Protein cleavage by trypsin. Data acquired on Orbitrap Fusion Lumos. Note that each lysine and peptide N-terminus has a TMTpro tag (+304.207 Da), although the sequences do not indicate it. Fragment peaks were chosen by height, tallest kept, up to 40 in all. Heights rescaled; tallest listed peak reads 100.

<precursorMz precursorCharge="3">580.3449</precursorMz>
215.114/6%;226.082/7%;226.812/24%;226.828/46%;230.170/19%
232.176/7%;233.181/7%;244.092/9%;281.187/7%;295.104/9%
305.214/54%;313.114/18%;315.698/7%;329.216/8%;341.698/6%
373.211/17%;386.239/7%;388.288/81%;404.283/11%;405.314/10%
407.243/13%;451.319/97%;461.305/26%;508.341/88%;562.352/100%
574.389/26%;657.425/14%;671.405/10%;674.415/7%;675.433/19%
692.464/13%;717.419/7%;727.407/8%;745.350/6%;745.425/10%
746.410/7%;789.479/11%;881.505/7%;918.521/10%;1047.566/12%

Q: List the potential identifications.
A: VGLTNEELQK 99%

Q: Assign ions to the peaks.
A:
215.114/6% ?;226.082/7% ?;226.812/24% ?;226.828/46% ?;230.170/19% ?
232.176/7% ?;233.181/7% ?;244.092/9% ?;281.187/7% ?;295.104/9% ?
305.214/54% cleaved tag;313.114/18% ?;315.698/7% ?;329.216/8% ?;341.698/6% ?
373.211/17% ?;386.239/7% ?;388.288/81% ?;404.283/11% b1;405.314/10% ?
407.243/13% ?;451.319/97% y1;461.305/26% b2;508.341/88% ?;562.352/100% y2-NH3
574.389/26% b3;657.425/14% b4-H2O;671.405/10% ?;674.415/7% ?;675.433/19% b4
692.464/13% y3;717.419/7% ?;727.407/8% ?;745.350/6% ?;745.425/10% ?
746.410/7% ?;789.479/11% b5;881.505/7% ?;918.521/10% b6;1047.566/12% b7

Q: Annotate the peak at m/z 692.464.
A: The peak at m/z 692.464 comes from y3, that is, the last 3 residues (LQK), charge 1+.